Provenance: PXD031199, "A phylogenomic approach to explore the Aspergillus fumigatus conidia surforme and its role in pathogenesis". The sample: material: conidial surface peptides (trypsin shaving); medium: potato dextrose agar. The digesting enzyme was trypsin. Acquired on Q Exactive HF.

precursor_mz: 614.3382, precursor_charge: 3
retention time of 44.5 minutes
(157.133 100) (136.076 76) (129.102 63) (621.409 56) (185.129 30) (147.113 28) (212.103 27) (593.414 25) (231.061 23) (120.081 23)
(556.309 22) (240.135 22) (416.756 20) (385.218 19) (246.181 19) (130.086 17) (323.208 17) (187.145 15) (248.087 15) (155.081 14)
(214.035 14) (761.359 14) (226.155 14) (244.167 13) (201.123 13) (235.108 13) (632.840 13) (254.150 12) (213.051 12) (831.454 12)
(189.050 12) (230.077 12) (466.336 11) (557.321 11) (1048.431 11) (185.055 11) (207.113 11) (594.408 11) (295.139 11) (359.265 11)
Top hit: ALSSPPKELSSEGQALVK (prob. 90%)
Modifications: none; Molecular formula: C80H137N21O28; Error: -0.8 ppm; Share of listed intensity explained: 37%; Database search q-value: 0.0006
Matched peaks:
(157.133 100)(a2) (136.076 76)(n/a) (129.102 63)(y1-H2O) (621.409 56)(n/a) (185.129 30)(b2) (147.113 28)(y1) (212.103 27)(n/a) (593.414 25)(n/a) (231.061 23)(n/a) (120.081 23)(n/a)
(556.309 22)(n/a) (240.135 22)(n/a) (416.756 20)(n/a) (385.218 19)(n/a) (246.181 19)(y2) (130.086 17)(y1-NH3) (323.208 17)(PPK internal) (187.145 15)(n/a) (248.087 15)(n/a) (155.081 14)(n/a)
(214.035 14)(n/a) (761.359 14)(n/a) (226.155 14)(n/a) (244.167 13)(a3) (201.123 13)(n/a) (235.108 13)(n/a) (632.840 13)(n/a) (254.150 12)(b3-H2O) (213.051 12)(n/a) (831.454 12)(y8)
(189.050 12)(n/a) (230.077 12)(n/a) (466.336 11)(n/a) (557.321 11)(n/a) (1048.431 11)(n/a) (185.055 11)(n/a) (207.113 11)(n/a) (594.408 11)(n/a) (295.139 11)(n/a) (359.265 11)(y3)